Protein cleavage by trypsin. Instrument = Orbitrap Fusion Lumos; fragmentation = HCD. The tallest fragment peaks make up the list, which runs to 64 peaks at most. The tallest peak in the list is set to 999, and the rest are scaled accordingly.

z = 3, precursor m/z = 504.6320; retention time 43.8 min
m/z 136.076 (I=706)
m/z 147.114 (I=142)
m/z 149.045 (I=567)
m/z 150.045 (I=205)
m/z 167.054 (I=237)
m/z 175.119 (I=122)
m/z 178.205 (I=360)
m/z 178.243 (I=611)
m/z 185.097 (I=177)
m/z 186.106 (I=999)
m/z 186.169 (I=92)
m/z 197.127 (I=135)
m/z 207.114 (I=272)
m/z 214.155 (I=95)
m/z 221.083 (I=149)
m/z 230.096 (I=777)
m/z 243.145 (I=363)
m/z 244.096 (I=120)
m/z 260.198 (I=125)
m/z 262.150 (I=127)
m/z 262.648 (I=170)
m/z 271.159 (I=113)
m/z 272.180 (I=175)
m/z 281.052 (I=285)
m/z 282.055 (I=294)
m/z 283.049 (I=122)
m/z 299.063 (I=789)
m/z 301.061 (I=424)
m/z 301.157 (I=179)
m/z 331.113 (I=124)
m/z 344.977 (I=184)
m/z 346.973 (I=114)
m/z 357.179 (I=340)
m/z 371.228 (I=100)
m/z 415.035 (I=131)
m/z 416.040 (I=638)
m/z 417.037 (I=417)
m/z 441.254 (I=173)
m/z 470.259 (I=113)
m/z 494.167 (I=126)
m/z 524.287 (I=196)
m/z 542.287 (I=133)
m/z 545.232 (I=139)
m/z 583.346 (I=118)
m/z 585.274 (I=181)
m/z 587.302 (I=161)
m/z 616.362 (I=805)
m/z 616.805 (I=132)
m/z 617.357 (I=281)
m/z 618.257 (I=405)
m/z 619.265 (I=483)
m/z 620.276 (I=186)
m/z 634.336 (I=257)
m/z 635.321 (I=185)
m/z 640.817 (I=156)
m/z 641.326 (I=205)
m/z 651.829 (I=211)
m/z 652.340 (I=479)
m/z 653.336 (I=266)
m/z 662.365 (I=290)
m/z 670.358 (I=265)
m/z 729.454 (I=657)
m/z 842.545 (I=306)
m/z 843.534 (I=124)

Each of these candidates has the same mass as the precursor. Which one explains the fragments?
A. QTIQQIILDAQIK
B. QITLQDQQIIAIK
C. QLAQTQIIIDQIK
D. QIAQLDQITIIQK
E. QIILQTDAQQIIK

Option C. Match counts for b and y ions: 2 for A, 2 for B, 8 for C, 3 for D and 2 for E.

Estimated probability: 98%
Peak identities:
616.362 → y5
729.454 → y6
652.340 → b6-H2O
243.145 → y4-H2O²⁺
357.179 → int IDQ
842.545 → y7
653.336 → b6-NH3
670.358 → b6
524.287 → b5-H2O
441.254 → b4
147.114 → y1
542.287 → b5
260.198 → y2
371.228 → y3-NH3
214.155 → a2